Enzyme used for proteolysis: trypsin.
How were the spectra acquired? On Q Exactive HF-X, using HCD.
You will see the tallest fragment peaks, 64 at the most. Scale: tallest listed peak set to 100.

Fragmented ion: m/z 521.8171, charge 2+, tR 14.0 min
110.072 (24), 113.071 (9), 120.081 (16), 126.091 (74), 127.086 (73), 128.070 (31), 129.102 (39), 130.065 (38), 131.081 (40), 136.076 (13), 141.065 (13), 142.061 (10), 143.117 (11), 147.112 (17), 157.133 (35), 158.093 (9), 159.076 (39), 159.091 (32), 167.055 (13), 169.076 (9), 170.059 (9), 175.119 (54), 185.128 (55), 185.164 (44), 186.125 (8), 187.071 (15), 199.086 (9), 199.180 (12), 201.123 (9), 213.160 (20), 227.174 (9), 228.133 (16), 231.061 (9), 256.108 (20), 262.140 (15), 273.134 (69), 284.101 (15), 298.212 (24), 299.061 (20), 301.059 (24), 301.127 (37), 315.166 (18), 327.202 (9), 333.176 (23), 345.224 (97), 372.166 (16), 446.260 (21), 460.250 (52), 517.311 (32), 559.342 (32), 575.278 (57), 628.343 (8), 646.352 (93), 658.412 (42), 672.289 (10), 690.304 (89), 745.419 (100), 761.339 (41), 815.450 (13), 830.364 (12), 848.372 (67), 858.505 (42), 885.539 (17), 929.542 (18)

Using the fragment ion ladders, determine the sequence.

Precursor m/z 521.8171 at 2+ works out to 1041.620 Da neutral mass.

Beginning at water plus a proton (19.018), read the y ions from the C-terminus:
y1 175.119: +156.101 = R
y 517.311: +342.192 = possibly R + W (order not shown)
y 646.352: +129.041 = E
y 745.419: +99.067 = V
y 858.505: +113.086 = L/I
y 929.542: +71.037 = A
Remaining mass between the last y ion and MH+: 113.08 = L/I

For the b series, read from the N-terminus and start from a proton (1.007):
b2 185.128: +184.121 = possibly A + L/I (order not shown)
b3 298.212: +113.084 = L/I

What the steps support is LALVE[342.192]R; they leave the rest open. Read L as L or I.

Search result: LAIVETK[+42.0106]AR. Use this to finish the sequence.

342.192 Da is TK[+42.0106]A, whose residues add up to 342.190.
Total: 1041.618 Da calculated, 1041.620 Da from the precursor.

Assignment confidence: 99%
Matched peaks: imm. K(ac)-NH3 = 126.091; imm. K(ac) = 143.117; a2 = 157.133; y1-NH3 = 158.093; y1 = 175.119; b2 = 185.128; b3 = 298.212; y5-NH3(2+) = 315.166; y4 = 517.311; y5-H2O = 628.343; y5 = 646.352; y6 = 745.419; y7 = 858.505; y8 = 929.542